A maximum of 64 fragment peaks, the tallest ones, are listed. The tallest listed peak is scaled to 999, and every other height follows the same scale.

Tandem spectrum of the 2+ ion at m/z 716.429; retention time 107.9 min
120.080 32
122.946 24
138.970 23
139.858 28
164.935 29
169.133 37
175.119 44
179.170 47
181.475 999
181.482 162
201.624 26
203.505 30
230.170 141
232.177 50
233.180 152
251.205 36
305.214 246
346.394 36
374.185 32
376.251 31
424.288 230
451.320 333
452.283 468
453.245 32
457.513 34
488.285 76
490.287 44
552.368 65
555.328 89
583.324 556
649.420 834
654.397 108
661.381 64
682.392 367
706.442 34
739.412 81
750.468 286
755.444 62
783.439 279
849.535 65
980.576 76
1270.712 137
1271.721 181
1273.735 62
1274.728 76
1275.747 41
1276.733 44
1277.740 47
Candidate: (tmtpro)-FMVTPTK(tmtpro) [confident]
Modified residues: a TMTpro tag on the N-terminus and a TMTpro tag on K7
Formula: C54[13C]14H112N10[15N]4O16S
Calculated mass: 1430.8453 Da
Share of listed intensity explained: 59%
Bond coverage: 6 of 6
Neutral mass: 1430.843 Da
Marked peaks: 120.080: immonium F, 305.214: whole tag, 424.288: a1, 451.320: y1, 452.283: b1, 552.368: y2, 555.328: a2, 583.324: b2, 649.420: y3, 654.397: a3, 682.392: b3, 750.468: y4, 755.444: a4, 783.439: b4, 849.535: y5, 980.576: y6

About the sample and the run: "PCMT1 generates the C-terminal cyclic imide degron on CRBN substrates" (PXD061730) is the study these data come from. Species listed for the study: Homo sapiens and Mus musculus. Recorded for this sample: run type: fraction series; material: hippocampus; tmt channels: wild type and Crbn knockout mice (4 each); fraction: 10. Enzyme: trypsin. Acquisition details: instrument Orbitrap Eclipse, fragmentation HCD.